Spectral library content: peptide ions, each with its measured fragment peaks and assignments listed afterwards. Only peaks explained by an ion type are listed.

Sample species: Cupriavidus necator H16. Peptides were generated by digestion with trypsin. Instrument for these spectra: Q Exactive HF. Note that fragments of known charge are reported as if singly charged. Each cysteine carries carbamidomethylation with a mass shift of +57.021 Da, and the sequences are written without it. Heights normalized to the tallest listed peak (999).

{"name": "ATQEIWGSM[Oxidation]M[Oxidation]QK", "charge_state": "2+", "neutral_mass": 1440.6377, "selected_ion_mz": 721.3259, "masses": [1077.4991, 899.3702, 835.3799, 713.2955, 649.2938, 569.2371, 430.1955, 422.2049, 412.1826, 371.1930, 359.1557, 353.1790, 301.1507, 283.1402, 173.0917, 159.0916, 155.0815, 147.1125, 145.0970, 129.1019, 101.0713], "heights": [105, 576, 424, 373, 497, 158, 542, 127, 150, 118, 175, 168, 220, 429, 231, 310, 519, 132, 233, 245, 999], "ion": ["y9-CH4SO", "y7", "y7-CH4SO", "y6", "y6-CH4SO", "y4", "b4", "y3", "b4-H2O", "QEI internal", "TQE internal", "QEI-H2O internal", "b3", "b3-H2O", "b2", "imm. W", "b2-H2O", "y1", "a2", "y1-H2O", "imm. Q"]}
Confidence in the match: 99%